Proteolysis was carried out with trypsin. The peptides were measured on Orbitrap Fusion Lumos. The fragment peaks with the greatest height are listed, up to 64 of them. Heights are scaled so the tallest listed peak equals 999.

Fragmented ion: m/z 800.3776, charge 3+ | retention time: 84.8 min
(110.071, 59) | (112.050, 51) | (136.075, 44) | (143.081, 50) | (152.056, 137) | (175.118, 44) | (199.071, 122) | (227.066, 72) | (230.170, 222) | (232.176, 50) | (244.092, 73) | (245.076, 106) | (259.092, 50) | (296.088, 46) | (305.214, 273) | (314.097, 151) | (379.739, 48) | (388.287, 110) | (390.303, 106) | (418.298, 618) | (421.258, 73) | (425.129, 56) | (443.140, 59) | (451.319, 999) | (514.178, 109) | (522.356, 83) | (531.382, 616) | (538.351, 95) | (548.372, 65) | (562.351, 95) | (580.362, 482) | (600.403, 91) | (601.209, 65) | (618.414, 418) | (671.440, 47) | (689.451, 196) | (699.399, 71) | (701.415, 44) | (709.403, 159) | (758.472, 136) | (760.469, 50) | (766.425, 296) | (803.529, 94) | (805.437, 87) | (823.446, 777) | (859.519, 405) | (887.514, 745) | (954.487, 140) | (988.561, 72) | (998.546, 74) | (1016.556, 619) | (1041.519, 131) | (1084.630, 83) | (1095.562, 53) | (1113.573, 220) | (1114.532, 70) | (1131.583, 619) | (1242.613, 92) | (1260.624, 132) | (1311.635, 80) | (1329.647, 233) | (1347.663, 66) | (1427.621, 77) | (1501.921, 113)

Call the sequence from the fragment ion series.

The precursor appears at m/z 800.3776 with charge 3+; its neutral mass is 2398.111 Da.

Reading from the C-terminal end, the y series starts at water plus a proton (19.018):
y1 451.319: +432.301 = K(+304.21)
y2 580.362: +129.043 = E
y3 709.403: +129.041 = E
y4 766.425: +57.022 = G
y5 823.446: +57.021 = G
y6 954.487: +131.041 = M
y7 1041.519: +87.032 = S
Last y ion to MH+: 1357.60 = a gap, left open

From a start of one proton (1.007), the b ions read from the N-terminal end:
b1 418.298: +417.291 = L/I with the terminal +304.21
b2 531.382: +113.084 = L/I
b3 618.414: +87.032 = S
b4 689.451: +71.037 = A
b? 1114.532: +425.081 = a gap, left open

From b 1114.532, y 1041.519 and the neutral mass: 244.07 = a gap, perhaps D + E, or M(+15.99) + P

What the steps support is (tmtpro)-LLSA<425.081><244.07>SMGGEEK(tmtpro); they leave the rest open. Any L could be I.

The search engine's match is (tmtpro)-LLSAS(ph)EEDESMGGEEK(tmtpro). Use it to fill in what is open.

S(ph)EE accounts for the 425.081 gap (calc. 425.084).
DE accounts for the 244.07 gap (calc. 244.070).
Whole peptide: calculated 2398.111 Da, measured 2398.111.

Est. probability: 0.99
Fragment assignments: 451.319: y1, 580.362: y2, 709.403: y3, 766.425: y4, 823.446: y5, 954.487: y6, 1041.519: y7, 418.298: b1, 531.382: b2, 618.414: b3, 689.451: b4, 1114.532: b7, 562.351: y2-H2O, 805.437: y5-H2O, 600.403: b3-H2O, 671.440: b4-H2O, 758.472: b5-H3PO4, 887.514: b6-H3PO4, 1016.556: b7-H3PO4, 1131.583: b8-H3PO4, 1260.624: b9-H3PO4, 1347.663: b10-H3PO4, 1427.621: b10-H2O, 390.303: a1, 227.066: int ED-H2O, 244.092: int GGE, 245.076: int ED, 259.092: int EE, 305.214: cleaved tag